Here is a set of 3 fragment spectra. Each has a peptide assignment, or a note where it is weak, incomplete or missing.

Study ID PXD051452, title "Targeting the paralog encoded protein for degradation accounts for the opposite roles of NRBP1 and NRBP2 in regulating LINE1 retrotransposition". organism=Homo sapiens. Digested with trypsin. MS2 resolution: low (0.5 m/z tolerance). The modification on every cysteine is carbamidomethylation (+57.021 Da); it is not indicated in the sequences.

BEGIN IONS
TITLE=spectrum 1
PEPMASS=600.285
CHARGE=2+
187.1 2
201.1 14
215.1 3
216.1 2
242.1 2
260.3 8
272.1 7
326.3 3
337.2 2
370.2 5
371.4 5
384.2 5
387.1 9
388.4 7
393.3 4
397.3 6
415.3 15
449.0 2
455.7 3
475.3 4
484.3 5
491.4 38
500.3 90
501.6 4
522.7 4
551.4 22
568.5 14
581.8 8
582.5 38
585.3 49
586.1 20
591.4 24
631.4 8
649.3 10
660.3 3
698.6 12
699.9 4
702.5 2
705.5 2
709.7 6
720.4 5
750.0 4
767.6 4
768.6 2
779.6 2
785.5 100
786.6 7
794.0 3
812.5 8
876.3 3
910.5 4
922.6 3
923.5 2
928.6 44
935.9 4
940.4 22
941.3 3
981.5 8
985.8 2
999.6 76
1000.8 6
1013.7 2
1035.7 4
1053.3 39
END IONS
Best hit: AEAE(+14.02)SM(+15.99)YQIK (confidence 0.90)
Intensity explained: 72% | Protein: Keratin, type II cytoskeletal 8 (KRT8, P05787) | Protein's organism: Homo sapiens | Order not fixed by the main ion series: A1-E2
Peak identities:
201.1  b2
260.3  y2
272.1  b3
387.1  a4
393.3  y6²⁺
397.3  b4-H2O
415.3  b4
484.3  b5-H2O
491.4  y8-H2O²⁺
500.3  y8²⁺
551.4  y4
591.4  parent-H2O²⁺
631.4  b6-H2O
649.3  b6
698.6  y5
767.6  y6-H2O
768.6  y6-H2O M+1
785.5  y6
786.6  y6 M+1
812.5  b7
910.5  y7-H2O
928.6  y7
940.4  b8
941.3  b8 M+1
981.5  y8-H2O
999.6  y8
1000.8  y8 M+1
1053.3  b9

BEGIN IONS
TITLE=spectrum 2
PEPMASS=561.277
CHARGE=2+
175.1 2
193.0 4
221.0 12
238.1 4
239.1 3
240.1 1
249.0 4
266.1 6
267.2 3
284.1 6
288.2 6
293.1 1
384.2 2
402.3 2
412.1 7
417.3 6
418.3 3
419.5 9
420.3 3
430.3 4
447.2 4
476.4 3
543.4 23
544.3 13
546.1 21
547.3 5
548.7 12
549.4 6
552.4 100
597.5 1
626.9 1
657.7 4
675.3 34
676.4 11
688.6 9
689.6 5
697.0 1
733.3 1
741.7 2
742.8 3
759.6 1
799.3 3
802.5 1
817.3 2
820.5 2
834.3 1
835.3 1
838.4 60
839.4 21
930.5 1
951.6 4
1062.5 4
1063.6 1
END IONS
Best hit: (+42.01)-QLYEEEIR (confidence 0.65); alternatively none of these (confidence 0.35)
Peak identities:
266.1  b2-H2O
284.1  b2
288.2  y2
417.3  y3
430.3  b3-NH3
447.2  b3
476.4  y7²⁺
546.1  y4
547.3  y4 M+1
552.4  parent-H2O²⁺
675.3  y5
676.4  y5 M+1
817.3  b6-NH3
834.3  b6
838.4  y6
839.4  y6 M+1
951.6  y7

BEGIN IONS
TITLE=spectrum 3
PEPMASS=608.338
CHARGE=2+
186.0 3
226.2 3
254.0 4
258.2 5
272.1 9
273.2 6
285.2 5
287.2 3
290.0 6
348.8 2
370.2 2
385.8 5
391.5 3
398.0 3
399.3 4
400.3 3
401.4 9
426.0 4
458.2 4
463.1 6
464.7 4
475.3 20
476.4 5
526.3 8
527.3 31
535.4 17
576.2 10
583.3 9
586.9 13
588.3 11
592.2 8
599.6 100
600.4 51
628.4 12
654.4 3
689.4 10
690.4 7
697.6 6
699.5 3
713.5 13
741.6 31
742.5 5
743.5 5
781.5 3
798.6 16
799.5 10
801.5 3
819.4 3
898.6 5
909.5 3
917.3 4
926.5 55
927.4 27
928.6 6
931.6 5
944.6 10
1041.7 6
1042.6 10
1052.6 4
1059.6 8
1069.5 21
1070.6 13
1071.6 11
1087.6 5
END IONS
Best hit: RQLETLGQE(+14.02)K (confidence 0.90)
Intensity explained: 66% | Protein: Keratin, type II cytoskeletal 8 (KRT8, P05787) | Protein's organism: Homo sapiens | Order not fixed by the main ion series: L3-E4
Peak identities:
272.1  y2-H2O
285.2  b2
290.0  y2
370.2  a3
458.2  y4-NH3
475.3  y4
476.4  y4 M+1
527.3  b4
535.4  b9²⁺
588.3  y5
599.6  parent-H2O²⁺
628.4  b5
689.4  y6
713.5  a6
741.6  b6
742.5  b6 M+1
781.5  b7-NH3
798.6  b7
799.5  b7 M+1
801.5  y7-NH3
909.5  b8-NH3
926.5  b8
927.4  b8 M+1
931.6  y8
1042.6  y9-NH3
1052.6  b9-NH3
1059.6  y9
1069.5  b9
1070.6  b9 M+1